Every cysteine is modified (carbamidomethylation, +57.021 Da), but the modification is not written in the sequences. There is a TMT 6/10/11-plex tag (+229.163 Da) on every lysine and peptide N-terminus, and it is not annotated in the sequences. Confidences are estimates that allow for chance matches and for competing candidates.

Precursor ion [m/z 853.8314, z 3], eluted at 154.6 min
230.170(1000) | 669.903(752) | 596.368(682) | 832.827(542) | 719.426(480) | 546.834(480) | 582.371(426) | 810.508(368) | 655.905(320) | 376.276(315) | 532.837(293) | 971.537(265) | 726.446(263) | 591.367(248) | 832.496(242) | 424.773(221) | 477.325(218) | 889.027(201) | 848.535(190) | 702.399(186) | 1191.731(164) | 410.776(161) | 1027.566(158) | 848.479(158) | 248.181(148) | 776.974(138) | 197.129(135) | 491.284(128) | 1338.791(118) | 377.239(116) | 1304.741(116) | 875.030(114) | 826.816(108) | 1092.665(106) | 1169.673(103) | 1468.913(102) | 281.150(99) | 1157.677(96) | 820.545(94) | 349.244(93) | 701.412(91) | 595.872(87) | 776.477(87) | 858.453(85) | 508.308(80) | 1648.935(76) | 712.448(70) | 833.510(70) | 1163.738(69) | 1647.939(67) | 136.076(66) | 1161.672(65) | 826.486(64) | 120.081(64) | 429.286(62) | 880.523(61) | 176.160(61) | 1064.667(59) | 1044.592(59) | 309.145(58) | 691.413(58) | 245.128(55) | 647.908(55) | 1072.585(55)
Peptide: FNKPFVFLM(ox)IEQNTK [very likely]
Modified residues: oxidation on M9; Precursor mass error: +7.2 ppm; Explained intensity: 63%; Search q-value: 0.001; Protein: Alpha-1-antitrypsin (SERPINA1, P01009); Location: 390-404; Species: Homo sapiens; Neutral mass: 2558.472 Da
Ion assignments:
230.170 tag ion
669.903 b7 2+
596.368 b6 2+
832.827 p-CH4SO 3+ M+1
719.426 y4
546.834 b5 2+
376.276 y1
726.446 b8 2+
591.367 y3
832.496 p-CH4SO 3+
424.773 b3 2+
477.325 y2
848.535 b3
702.399 y4-NH3
1191.731 b6
491.284 b2
1338.791 b7
377.239 b1
1304.741 y9-CH4SO
1092.665 b5
1157.677 y8-CH4SO
820.545 a3
349.244 a1
701.412 y4-H2O
1648.935 y12-CH4SO M+1
1163.738 a6
1647.939 y12-CH4SO
120.081 immonium F
1064.667 a5
1044.592 y7-CH4SO
245.128 internal-PF

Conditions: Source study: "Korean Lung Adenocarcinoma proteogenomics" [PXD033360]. This sample is of Homo sapiens origin. Sample details: material: lung tissue; clinical group: never-smoker lung adenocarcinoma without EGFR or ALK alteration; extract: tryptic peptides, high-pH reversed-phase fraction, global proteome; fraction: 11. Peptides were generated by digestion with trypsin. Instrument used: Q Exactive. Fragmentation used: HCD.